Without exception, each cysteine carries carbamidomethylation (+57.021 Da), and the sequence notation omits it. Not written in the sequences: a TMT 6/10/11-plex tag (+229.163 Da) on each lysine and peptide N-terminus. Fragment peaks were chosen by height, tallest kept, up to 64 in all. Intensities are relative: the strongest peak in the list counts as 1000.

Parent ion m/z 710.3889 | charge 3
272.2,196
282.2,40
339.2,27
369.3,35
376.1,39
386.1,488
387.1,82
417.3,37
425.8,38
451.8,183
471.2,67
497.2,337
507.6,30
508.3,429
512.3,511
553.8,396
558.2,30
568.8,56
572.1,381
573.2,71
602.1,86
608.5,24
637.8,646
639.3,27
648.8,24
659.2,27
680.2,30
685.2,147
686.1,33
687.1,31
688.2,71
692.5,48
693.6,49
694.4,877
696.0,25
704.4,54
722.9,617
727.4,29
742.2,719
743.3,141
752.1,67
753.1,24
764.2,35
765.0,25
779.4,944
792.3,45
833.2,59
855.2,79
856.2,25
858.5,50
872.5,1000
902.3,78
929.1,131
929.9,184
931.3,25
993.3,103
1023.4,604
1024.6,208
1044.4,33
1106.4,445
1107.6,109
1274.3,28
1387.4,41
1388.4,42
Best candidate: GIASFQCLPALGLWNPR (confidence 99%)
PTMs: only the fixed ones; Elemental formula: C95[13C]4H154N25[15N]O24S; Theoretical neutral mass: 2128.1455 Da; From protein: Adhesion G protein-coupled receptor L1 (Adgrl1, Q80TR1); Protein positions: 504-520; Organism: Mus musculus; Precursor neutral mass: 2128.145 Da
Marked peaks:
272.2,196 "y2"
282.2,40 "none"
339.2,27 "none"
369.3,35 "none"
376.1,39 "none"
386.1,488 "y3"
387.1,82 "y3 13C"
417.3,37 "none"
425.8,38 "none"
451.8,183 "none"
471.2,67 "b3"
497.2,337 "b7 2+"
507.6,30 "none"
508.3,429 "none"
512.3,511 "y9 2+"
553.8,396 "b8 2+"
558.2,30 "b4"
568.8,56 "y10 2+"
572.1,381 "y4"
573.2,71 "y4 13C"
602.1,86 "b9 2+"
608.5,24 "none"
637.8,646 "b10 2+"
639.3,27 "none"
648.8,24 "y11 2+"
659.2,27 "none"
680.2,30 "none"
685.2,147 "y5"
686.1,33 "y5 13C"
687.1,31 "none"
688.2,71 "none"
692.5,48 "none"
693.6,49 "none"
694.4,877 "b11 2+"
696.0,25 "none"
704.4,54 "none"
722.9,617 "b12 2+"
727.4,29 "none"
742.2,719 "y6"
743.3,141 "y6 13C"
752.1,67 "none"
753.1,24 "none"
764.2,35 "none"
765.0,25 "none"
779.4,944 "b13 2+"
792.3,45 "none"
833.2,59 "b6"
855.2,79 "y7"
856.2,25 "y7 13C"
858.5,50 "none"
872.5,1000 "b14 2+"
902.3,78 "none"
929.1,131 "none"
929.9,184 "b15 2+"
931.3,25 "none"
993.3,103 "b7"
1023.4,604 "y9"
1024.6,208 "y9 13C"
1044.4,33 "none"
1106.4,445 "b8"
1107.6,109 "b8 13C"
1274.3,28 "none"
1387.4,41 "none"
1388.4,42 "none"

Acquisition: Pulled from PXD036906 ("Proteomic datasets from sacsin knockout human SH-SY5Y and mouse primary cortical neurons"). The biological source of the sample is Mus musculus. Proteins were cut into peptides with trypsin. MS/MS fragmentation: CID. Fragment masses are of low resolution, good to about 0.5 m/z.